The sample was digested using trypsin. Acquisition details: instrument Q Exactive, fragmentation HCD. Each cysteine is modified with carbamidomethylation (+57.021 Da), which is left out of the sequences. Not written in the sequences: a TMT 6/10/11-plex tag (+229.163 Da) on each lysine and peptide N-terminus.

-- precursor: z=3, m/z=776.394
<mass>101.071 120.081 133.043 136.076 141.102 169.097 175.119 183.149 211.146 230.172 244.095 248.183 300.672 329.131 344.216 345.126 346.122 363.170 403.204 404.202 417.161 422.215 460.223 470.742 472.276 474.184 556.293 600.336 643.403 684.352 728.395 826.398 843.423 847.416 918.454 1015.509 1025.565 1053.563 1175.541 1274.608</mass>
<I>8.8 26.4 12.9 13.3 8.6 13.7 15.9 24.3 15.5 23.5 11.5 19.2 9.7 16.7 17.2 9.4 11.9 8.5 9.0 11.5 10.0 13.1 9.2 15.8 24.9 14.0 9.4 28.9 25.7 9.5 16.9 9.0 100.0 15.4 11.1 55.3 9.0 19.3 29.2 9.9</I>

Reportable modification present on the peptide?
None.

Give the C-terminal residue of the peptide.
Residue: arginine (R).

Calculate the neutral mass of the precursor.
2326.160 Da, found by subtracting 1.00728 from the m/z and multiplying the difference by 3.

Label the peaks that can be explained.
175.12 y1+; 556.29 y4+; 684.35 y5+; 847.42 y6+; 918.45 y7+; 1015.51 y8+; 1175.54 y9+; 1274.61 y10+; 344.22 b1+; 472.28 b2+; 600.34 b3+; 728.40 b4+; 843.42 b5+; 1053.56 b7+; 826.40 b5-NH3+; 1025.57 a7+; 141.10 int. PA-CO; 169.10 int. PA; 183.15 int. PL-CO; 211.15 int. PL; 244.10 int. QD; 329.13 int. CPA; 363.17 int. AYQ; 460.22 int. PAYQ; 101.07 imm Q; 120.08 imm F; 133.04 imm C(cam); 136.08 imm Y; 230.17 whole tag

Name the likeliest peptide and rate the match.
NQQQDPLVCPAYQAYFR
Chance of being right: 99%

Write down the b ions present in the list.
b1, b2, b3, b4, b5 and b7.

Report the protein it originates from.
Keratin, type I cuticular Ha1 (Krt31, Q61765, Mus musculus), residues 92 to 108; it is shared, with other genes numbering 3.